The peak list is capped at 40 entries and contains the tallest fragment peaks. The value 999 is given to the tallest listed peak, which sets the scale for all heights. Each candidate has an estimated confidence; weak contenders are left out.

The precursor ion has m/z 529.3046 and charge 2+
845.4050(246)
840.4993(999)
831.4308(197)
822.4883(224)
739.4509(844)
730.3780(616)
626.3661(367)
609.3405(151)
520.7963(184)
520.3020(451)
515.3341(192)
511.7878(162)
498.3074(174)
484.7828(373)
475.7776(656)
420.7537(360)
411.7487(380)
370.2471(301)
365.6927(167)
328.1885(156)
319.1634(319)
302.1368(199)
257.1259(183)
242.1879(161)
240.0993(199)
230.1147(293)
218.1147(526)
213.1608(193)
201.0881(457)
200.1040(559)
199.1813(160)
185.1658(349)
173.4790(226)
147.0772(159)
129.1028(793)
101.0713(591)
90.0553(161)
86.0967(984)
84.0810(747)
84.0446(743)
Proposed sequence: KLQQQLTQA [high]
Modifications: none
Molecular formula: C45H80N14O15
Backbone bonds with an ion: 7 of 8
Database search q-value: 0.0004
Protein: Early endosome antigen 1 (EEA1, Q15075)
Neutral mass: 1056.595 Da
Marked peaks:
- 84.04: imm. Q-NH3
- 84.08: imm. K-NH3
- 86.10: imm. L/I
- 90.06: y1
- 101.07: imm. Q
- 200.10: y2-H2O
- 201.09: y2-NH3
- 218.11: y2
- 230.11: internal TQ
- 242.19: b2
- 257.13: internal QQ
- 302.14: y3-NH3
- 319.16: y3
- 370.25: b3
- 411.75: b7-H2O++
- 420.75: b7++
- 475.78: b8-H2O++
- 484.78: b8++
- 498.31: b4
- 520.30: parent-H2O++
- 520.80: parent-NH3++
- 609.34: b5-NH3
- 626.37: b5
- 739.45: b6
- 822.49: b7-H2O
- 840.50: b7

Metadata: Organism(s): Homo sapiens. Sample conditions: run type: fraction series; strain: SK-N-MC expressing HLA-A*02:01; material: cells; health: Ewing sarcoma; treatment: interferon gamma; dose: 100 IU/mL; time: 24 h; extract: HLA class I peptides (bb7.2 immunoprecipitation); fraction: 10. The peptides were measured without protease digestion. Instrument = Orbitrap Fusion; fragmentation = HCD.